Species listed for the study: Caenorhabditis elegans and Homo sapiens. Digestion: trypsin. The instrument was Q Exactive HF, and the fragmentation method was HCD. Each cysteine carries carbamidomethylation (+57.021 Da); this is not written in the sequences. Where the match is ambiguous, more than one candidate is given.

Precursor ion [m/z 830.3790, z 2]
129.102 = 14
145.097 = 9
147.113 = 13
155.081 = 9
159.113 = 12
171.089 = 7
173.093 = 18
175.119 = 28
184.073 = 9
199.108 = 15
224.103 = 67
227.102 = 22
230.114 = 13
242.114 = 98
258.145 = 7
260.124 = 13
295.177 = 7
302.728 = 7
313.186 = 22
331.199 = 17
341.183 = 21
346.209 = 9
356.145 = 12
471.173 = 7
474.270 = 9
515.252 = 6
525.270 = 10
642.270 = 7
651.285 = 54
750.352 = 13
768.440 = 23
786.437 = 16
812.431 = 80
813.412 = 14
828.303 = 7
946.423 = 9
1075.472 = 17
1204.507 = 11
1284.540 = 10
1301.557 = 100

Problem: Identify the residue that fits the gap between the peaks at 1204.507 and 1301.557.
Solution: The separation is 97.050, consistent with proline (P) at residue mass 97.053.

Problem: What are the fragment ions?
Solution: {"147.113": "y1 +K", "346.209": "y3 +AQ", "474.270": "y4 +Q", "946.423": "y8", "1075.472": "y9 +E", "1204.507": "y10 +E", "1301.557": "y11 +P", "651.285": "y11^2", "173.093": "b2 +AT", "260.124": "b3 +S", "129.102": "y1-H2O", "258.145": "y2-NH3", "1284.540": "y11-NH3", "155.081": "b2-H2O", "242.114": "b3-H2O", "341.183": "b4-H2O", "145.097": "a2", "199.108": "internal PE-CO", "227.102": "internal PE", "356.145": "internal PEE", "471.173": "internal PEED"}

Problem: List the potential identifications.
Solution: ATSVPEEDNNEQAQK
Confidence: confident

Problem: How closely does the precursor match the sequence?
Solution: With a calculated m/z of 830.3765, the error comes to +3.1 ppm.